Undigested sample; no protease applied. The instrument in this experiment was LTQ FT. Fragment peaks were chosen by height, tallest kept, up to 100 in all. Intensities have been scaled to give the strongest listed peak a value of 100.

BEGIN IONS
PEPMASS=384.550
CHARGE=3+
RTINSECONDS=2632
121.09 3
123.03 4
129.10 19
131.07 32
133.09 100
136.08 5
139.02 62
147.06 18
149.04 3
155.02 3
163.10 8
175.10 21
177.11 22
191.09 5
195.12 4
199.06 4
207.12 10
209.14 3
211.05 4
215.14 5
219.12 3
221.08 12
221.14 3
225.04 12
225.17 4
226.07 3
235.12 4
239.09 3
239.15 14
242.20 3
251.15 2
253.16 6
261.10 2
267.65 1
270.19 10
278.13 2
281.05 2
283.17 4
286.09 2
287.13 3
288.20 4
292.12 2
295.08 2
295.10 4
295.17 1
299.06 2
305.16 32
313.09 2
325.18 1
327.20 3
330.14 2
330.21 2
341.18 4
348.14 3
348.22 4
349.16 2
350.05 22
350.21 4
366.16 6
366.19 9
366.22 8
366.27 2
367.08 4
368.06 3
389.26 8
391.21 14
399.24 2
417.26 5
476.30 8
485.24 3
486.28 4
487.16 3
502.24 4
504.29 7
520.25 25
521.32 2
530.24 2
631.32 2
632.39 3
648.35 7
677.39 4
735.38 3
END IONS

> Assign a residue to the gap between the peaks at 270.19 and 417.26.
Observed 147.07, residue mass 147.07, matched to phenylalanine (F).

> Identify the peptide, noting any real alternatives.
1) RLFSKELRC - very strong

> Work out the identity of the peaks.
a2 = 242.20 | b2-NH3 = 253.16 | y2-NH3 = 261.10 | b2 = 270.19 | y2 = 278.13 | a3 = 389.26 | y3 = 391.21 | b3 = 417.26 | a4 = 476.30 | b4-H2O = 486.28 | y4-H2O = 502.24 | b4 = 504.29 | y4 = 520.25 | y5-NH3 = 631.32 | b5 = 632.39 | y5 = 648.35 | y6 = 735.38